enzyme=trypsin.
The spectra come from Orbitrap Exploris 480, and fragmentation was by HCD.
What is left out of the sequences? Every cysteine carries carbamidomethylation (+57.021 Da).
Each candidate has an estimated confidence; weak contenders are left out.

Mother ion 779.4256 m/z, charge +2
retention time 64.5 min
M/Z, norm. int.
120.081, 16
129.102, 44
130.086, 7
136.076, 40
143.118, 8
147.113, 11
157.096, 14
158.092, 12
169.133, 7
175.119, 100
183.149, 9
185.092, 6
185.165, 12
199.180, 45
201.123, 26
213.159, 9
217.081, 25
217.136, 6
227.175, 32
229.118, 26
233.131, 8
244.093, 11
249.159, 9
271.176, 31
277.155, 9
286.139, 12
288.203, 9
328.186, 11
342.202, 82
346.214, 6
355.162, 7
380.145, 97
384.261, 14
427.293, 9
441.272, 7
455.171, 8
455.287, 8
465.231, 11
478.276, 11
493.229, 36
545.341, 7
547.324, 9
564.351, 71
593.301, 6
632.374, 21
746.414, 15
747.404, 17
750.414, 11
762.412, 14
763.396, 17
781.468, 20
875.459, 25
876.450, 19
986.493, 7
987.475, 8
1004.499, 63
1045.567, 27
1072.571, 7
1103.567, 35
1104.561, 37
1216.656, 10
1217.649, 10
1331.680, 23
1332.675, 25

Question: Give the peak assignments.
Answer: 175.12 is y1 +R; 545.34 is y5; 632.37 is y6 +S; 746.41 is y7 +N; 875.46 is y8 +E; 1004.50 is y9 +E; 1103.57 is y10 +V; 1216.66 is y11 +L; 1331.68 is y12 +D; 227.18 is b2 +LL; 342.20 is b3 +D; 455.29 is b4 +L; 158.09 is y1-NH3; 986.49 is y9-H2O; 987.48 is y9-NH3; 199.18 is a2; 427.29 is a4; 328.19 is internal DLV; 441.27 is internal LDLV; 1217.65 is y11 13C; 1332.68 is y12 13C

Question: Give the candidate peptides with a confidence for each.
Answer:
#1 LLDLVEENSGLTVR [confident]

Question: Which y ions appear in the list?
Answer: y1, y5, y6, y7, y8, y9, y10, y11 and y12.

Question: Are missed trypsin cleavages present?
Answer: None.

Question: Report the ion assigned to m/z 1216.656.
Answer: The ion at m/z 1216.656 is y11, corresponding to the last 11 residues (LVEENSGLTVR), charge 1+.